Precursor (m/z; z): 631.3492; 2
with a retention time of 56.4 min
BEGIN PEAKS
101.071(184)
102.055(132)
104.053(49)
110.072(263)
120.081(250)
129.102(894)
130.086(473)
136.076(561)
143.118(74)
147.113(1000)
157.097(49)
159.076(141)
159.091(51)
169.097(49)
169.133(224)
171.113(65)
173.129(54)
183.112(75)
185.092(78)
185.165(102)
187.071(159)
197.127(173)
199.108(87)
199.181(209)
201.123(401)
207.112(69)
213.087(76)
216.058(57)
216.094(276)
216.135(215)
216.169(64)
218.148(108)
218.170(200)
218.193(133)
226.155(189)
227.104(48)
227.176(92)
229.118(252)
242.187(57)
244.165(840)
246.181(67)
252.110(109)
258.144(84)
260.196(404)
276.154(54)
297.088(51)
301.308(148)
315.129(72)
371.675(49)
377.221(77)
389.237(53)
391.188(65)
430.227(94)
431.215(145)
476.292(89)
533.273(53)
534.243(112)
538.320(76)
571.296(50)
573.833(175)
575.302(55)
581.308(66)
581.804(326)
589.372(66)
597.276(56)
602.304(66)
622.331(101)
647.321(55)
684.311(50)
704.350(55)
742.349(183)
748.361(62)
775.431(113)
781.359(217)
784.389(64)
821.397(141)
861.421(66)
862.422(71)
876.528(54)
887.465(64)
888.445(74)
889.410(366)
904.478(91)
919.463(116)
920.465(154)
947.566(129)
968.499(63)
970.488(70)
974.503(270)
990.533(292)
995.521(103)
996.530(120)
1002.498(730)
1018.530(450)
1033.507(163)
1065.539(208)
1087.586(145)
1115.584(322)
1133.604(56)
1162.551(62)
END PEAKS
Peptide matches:
* DAQAAREFILK, secure
Modifications: none; Elemental formula: C56H92N16O17; Theoretical neutral mass: 1260.6826 Da; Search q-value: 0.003; Observed mass: 1260.684 Da; Residues the ladder does not order: A5-E7
Peak annotations: 101.071 is imm Q | 102.055 is imm E | 120.081 is imm F | 129.102 is y1-H2O | 130.086 is y1-NH3 | 147.113 is y1 | 159.076 is a2 | 187.071 is b2 | 242.187 is y2-H2O | 260.196 is y2 | 315.129 is b3 | 371.675 is b7++ | 538.320 is y9++ | 573.833 is y10++ | 742.349 is b7 | 861.421 is a8 | 862.422 is a8 isotope | 876.528 is y7 | 889.410 is b8 | 947.566 is y8 | 974.503 is a9 | 1002.498 is b9 | 1087.586 is a10 | 1115.584 is b10
Another precursor seems to contribute: VEEEGEIVMVK (2+), giving 229.118 is b2 | 246.181 is y2 | 377.221 is y3 | 476.292 is y4 | 589.372 is y5 | 775.431 is y7 | 904.478 is y8

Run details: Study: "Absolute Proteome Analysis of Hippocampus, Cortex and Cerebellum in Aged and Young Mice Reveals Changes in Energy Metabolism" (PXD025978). Source organism: Mus musculus. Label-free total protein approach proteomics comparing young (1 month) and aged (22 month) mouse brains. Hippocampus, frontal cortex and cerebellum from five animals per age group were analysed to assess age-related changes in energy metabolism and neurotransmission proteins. Experimental condition: strain: C57BL/10J; extract: SDS lysate, MED FASP LysC and trypsin digest. The peptides come from proteins digested with trypsin. Measured on Q Exactive HF (HCD).